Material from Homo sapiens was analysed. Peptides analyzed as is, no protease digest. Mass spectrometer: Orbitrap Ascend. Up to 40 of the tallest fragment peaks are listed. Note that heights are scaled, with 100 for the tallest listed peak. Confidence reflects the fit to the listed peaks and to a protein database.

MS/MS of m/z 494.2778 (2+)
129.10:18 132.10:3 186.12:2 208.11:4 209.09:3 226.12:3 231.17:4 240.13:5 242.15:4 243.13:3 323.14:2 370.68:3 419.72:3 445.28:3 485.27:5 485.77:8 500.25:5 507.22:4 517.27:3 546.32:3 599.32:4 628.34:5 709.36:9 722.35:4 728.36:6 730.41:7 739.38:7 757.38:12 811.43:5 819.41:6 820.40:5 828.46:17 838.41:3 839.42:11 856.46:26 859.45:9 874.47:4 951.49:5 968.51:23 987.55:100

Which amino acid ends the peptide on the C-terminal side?
Leucine or isoleucine (L/I).

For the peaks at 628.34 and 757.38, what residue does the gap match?
The gap comes to 129.04. The residue that fits is glutamate (E), residue mass 129.04.

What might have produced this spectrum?
KEGANKEVL
Estimated probability: 0.99

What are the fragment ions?
y1 132.10
y2 231.17
b2-H2O 240.13
b7-NH3 2+ 370.68
b8-H2O 2+ 419.72
prec-NH3 2+ 485.77
b5 500.25
b6 628.34
y7 730.41
b7-H2O 739.38
b7 757.38
a8 828.46
b8 856.46
y8 859.45
prec 987.55

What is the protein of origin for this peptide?
Beta-arrestin-2 (ARRB2, P32121), residues 308 to 316.

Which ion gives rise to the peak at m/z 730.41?
The peak at m/z 730.41 is the ion y7, which here means the last 7 residues (GANKEVL), charge 1+.